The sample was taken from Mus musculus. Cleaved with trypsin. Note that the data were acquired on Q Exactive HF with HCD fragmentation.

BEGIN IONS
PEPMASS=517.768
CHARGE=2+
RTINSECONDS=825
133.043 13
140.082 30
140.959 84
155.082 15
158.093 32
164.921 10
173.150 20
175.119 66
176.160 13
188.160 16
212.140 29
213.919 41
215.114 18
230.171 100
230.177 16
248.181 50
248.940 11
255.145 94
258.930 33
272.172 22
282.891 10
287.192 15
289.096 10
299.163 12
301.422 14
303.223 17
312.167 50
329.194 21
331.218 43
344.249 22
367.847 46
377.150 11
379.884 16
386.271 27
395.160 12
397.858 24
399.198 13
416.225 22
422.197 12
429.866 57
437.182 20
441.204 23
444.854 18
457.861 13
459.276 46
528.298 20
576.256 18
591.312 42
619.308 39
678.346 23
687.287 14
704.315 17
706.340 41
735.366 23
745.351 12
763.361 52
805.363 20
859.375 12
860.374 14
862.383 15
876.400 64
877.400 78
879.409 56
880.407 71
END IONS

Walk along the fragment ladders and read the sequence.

Since the precursor at m/z 517.768 has charge 2+, its neutral mass is 1033.521 Da.

y ions, from the C-terminus, starting at water plus a proton (19.018):
y1 175.119: +156.101 = R
y2 272.172: +97.053 = P
y3 329.194: +57.022 = G
y4 416.225: +87.031 = S
y5 576.256: +160.031 = C(+57.02)
y6 704.315: +128.059 = Q
Intact peptide (MH+) less the final y ion: 330.21 = T with the terminal +229.16

Beginning at a proton (1.007), read the b ions from the N-terminus:
b1 331.218: +330.211 = T with the terminal +229.16
b2 459.276: +128.058 = Q
b3 619.308: +160.032 = C(+57.02)
b4 706.340: +87.032 = S
b5 763.361: +57.021 = G
How far from the last b ion to MH+ minus water? 253.16 = possibly P + R (order not shown)

Peptide: (tmt)-TQC(cam)SGPR | calculated mass: 1033.518 Da.

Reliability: 0.99
Fragment matches: cleaved tag (230.171), y2-NH3 (255.145), y1 (175.119), b5 (763.361), y3-NH3 (312.167), b2 (459.276), b1 (331.218), a3 (591.312), b4 (706.340), b3 (619.308), y1-NH3 (158.093), a4 (678.346), a5 (735.366), y2 (272.172), y4 (416.225), y3 (329.194), y5 (576.256), y6 (704.315), a1 (303.223), y6-NH3 (687.287), y4-NH3 (399.198), imm C(cam) (133.043), b5-H2O (745.351)